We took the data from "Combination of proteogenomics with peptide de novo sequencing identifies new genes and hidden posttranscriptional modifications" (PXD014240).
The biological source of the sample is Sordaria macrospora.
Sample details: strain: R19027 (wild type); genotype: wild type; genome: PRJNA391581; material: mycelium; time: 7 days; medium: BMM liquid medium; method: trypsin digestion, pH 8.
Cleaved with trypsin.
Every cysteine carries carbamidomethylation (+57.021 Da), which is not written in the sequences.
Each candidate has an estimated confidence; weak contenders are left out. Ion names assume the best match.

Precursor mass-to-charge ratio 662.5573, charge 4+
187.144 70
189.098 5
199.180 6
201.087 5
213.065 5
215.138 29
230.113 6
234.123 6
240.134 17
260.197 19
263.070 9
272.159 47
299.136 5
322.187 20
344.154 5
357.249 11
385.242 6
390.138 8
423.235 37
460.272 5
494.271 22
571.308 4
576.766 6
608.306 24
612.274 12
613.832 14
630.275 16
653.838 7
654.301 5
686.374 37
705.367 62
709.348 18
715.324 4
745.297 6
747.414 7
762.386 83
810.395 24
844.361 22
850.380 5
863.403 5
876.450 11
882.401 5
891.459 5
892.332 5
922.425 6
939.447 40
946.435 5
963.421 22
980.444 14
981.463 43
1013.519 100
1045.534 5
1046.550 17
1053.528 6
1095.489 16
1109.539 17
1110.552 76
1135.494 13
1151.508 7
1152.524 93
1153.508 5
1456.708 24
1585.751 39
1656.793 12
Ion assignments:
- 260.197: y2
- 460.272: y4
- 571.308: y10++
- 612.274: b6-H2O
- 630.275: b6
- 686.374: y6
- 745.297: b14-NH3++
- 844.361: b8
- 1013.519: y9
- 1095.489: y20++
- 1456.708: y13
- 1585.751: y14
- 1656.793: y15
Proposed peptides: {"VDKDGDVDM[+15.9949]AEADEKPTEPEAEIK": 0.90}
Error: +5.5 ppm; Share of listed intensity explained: 24%; Backbone bonds with an ion: 11 of 23; Source protein: histone deacetylase (SMACR_01503, A0A8S8ZF22); Location: 549-572; Protein's organism: Sordaria macrospora; Order not fixed by the main ion series: V1-D4, G5-D6, V7-D8, A12-E14, P16-E18, P19-E20, A21-E22, I23-K24